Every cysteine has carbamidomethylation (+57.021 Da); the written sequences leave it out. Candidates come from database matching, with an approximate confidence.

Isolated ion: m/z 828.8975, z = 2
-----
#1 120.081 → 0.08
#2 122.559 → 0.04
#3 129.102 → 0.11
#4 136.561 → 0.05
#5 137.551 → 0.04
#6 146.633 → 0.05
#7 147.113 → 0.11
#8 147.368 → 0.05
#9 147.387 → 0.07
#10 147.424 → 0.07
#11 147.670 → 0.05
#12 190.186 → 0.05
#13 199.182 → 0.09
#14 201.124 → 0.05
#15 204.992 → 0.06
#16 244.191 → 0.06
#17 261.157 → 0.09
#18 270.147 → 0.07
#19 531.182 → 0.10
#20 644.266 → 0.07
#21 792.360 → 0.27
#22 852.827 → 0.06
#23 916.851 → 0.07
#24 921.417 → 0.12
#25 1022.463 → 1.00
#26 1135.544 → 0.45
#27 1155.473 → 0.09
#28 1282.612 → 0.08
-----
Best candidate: LSSSFITEGSELCAR (prob. 0.90)
Mods: only the fixed ones
Elemental formula: C69H113N19O26S
Precursor mass error: -1.2 ppm
Bond coverage: 6 of 14
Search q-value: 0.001
Protein: Vacuolar protein sorting-associated protein 8 homolog (LOC113495712, A0A7E5VQ46)
Residues: 954-968
Taxon: Trichoplusia ni
Order not fixed by the main ion series: L1-S2, G9-R15
Explained peaks: 1022.46: y(9), 1135.54: y(10), 792.36: y(7), 921.42: y(8), 1282.61: y(11), 120.08: F immonium, 270.15: b(3)-18, 201.12: b(2)

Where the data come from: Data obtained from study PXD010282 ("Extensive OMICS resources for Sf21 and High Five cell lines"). Species listed for the study: Spodoptera frugiperda and Trichoplusia ni. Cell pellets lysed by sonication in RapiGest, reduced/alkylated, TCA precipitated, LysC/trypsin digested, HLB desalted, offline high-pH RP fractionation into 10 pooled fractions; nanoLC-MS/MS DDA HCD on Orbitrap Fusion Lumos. Recorded for this sample: strain: High Five; material: cells; extract: tryptic peptides, high pH reversed-phase prefractionated; method: MaxQuant Andromeda peak list, HCD FTMS. Peptides were generated by digestion with trypsin. Charge deconvolution was applied to those fragments whose charge was readable.